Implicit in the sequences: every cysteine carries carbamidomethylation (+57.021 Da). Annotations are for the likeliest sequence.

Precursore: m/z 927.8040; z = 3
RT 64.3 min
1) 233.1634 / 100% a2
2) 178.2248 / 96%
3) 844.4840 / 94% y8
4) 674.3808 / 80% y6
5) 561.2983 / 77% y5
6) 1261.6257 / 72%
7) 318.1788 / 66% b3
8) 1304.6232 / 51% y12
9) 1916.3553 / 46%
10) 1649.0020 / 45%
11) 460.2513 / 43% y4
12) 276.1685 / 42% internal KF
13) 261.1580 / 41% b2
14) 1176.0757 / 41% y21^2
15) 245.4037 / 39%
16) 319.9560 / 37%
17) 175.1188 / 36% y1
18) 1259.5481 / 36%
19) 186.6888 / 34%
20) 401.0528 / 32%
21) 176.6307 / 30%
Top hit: FLGIDNVLSNKFETDEDGLITGEVR, high
Chemical formula: C122H193N31O43
Theoretical neutral mass: 2780.3869 Da
Share of listed intensity explained: 59%
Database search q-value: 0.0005
Neutral mass: 2780.390 Da

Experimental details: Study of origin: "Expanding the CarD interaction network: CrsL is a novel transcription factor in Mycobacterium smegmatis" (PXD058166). The sample under study is from Mycolicibacterium smegmatis. FLAG pull-downs were used to find interaction partners of the essential transcription factor CarD and of ApeB in Mycobacterium smegmatis. Eluates from CarD-FLAG, ApeB-FLAG and untagged wild-type strains were analysed at exponential and stationary growth phase, one run each. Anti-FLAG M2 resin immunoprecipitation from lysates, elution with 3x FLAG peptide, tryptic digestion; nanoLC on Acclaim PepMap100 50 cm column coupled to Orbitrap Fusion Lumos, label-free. Conditions of this sample: material: cells; genotype: CarD-FLAG; treatment: anhydrotetracycline induction; dose: 1 ng/mL anhydrotetracycline; time: stationary phase (24 h); medium: Middlebrook 7H9 with 0.2% glycerol and 0.05% Tween 80; extract: anti-FLAG immunoprecipitation eluate. Digestion: trypsin. Fragmentation was carried out by HCD, with Orbitrap Fusion Lumos as the instrument.